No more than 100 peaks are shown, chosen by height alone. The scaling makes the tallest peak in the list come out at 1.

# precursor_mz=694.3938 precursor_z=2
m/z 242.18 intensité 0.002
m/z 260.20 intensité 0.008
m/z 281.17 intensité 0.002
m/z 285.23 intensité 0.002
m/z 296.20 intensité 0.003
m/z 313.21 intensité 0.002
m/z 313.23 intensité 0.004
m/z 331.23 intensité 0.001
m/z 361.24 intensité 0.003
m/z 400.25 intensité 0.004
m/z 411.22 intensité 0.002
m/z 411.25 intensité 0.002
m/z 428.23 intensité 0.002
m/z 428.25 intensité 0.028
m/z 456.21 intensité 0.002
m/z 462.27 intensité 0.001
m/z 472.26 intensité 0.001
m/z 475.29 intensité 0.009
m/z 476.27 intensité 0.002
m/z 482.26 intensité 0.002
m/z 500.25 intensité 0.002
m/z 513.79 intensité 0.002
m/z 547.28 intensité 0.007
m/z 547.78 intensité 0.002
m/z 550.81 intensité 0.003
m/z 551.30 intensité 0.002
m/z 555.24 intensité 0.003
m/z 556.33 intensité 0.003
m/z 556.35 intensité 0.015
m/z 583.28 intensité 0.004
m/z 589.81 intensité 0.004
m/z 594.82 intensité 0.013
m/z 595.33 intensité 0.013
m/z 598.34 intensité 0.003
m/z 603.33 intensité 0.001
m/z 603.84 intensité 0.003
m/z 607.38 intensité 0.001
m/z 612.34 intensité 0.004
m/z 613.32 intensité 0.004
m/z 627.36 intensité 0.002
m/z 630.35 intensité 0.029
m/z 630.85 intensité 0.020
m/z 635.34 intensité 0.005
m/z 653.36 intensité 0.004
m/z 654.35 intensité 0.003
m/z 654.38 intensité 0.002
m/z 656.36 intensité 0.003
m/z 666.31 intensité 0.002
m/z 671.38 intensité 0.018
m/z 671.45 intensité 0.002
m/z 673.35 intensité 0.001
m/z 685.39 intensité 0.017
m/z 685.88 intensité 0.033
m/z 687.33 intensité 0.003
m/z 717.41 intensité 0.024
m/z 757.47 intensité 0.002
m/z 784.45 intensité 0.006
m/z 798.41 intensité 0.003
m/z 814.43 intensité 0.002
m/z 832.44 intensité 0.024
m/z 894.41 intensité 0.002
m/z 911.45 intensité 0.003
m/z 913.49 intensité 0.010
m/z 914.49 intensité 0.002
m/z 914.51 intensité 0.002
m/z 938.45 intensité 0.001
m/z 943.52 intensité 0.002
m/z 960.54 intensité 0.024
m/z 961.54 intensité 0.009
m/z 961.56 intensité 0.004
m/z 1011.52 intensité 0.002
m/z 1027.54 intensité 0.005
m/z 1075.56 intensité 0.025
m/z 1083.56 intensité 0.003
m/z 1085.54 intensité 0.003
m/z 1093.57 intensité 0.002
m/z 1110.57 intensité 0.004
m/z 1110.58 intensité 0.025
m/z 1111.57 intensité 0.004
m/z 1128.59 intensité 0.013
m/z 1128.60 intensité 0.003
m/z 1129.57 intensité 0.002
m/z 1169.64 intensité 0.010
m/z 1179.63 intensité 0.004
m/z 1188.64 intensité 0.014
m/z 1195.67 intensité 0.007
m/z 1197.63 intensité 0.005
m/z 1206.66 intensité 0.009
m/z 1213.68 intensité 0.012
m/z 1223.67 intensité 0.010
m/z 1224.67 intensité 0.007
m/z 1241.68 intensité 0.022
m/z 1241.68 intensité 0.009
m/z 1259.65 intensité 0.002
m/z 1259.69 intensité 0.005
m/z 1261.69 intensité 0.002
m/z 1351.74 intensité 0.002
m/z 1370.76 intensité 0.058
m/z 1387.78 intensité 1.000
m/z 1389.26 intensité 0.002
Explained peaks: 260.20 -> y2 | 361.24 -> y3 | 475.29 -> y4 | 717.41 -> y6 | 832.44 -> y7 | 960.54 -> y8 | 1075.56 -> y9 | 1188.64 -> y10 | 594.82 -> y10^2 | 1259.69 -> y11 | 630.35 -> y11^2 | 313.23 -> b3 | 428.25 -> b4 | 556.35 -> b5 | 671.38 -> b6 | 784.45 -> b7 | 913.49 -> b8 | 1027.54 -> b9 | 1128.59 -> b10 | 1241.68 -> b11 | 814.43 -> y7-H2O | 943.52 -> y8-NH3 | 472.26 -> y8-NH3^2 | 296.20 -> b3-NH3 | 411.22 -> b4-NH3 | 653.36 -> b6-H2O | 654.35 -> b6-NH3 | 1110.58 -> b10-H2O | 1223.67 -> b11-H2O | 612.34 -> b11-H2O^2 | 285.23 -> a3 | 400.25 -> a4 | 1213.68 -> a11 | 685.39 -> prec-H2O^2 | 685.88 -> prec-NH3^2 | 1387.78 -> prec | 595.33 -> y10^2+i | 630.85 -> y11^2+i | 914.49 -> b8+i | 961.54 -> y8+i | 1111.57 -> b10-H2O+i | 1224.67 -> b11-H2O+i
Candidates, best first:
  KALDKDLENTLK, near certain, 99%
Formula: C60H106N16O21
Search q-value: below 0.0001
Order not shown by the fragments: none

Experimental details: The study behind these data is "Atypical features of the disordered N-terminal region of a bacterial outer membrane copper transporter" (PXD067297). Material from Caulobacter vibrioides NA1000 was analysed. Sample details: strain: NA1000; medium: PYE. Digestion protease: trypsin. The mass spectrometer was timsTOF Pro.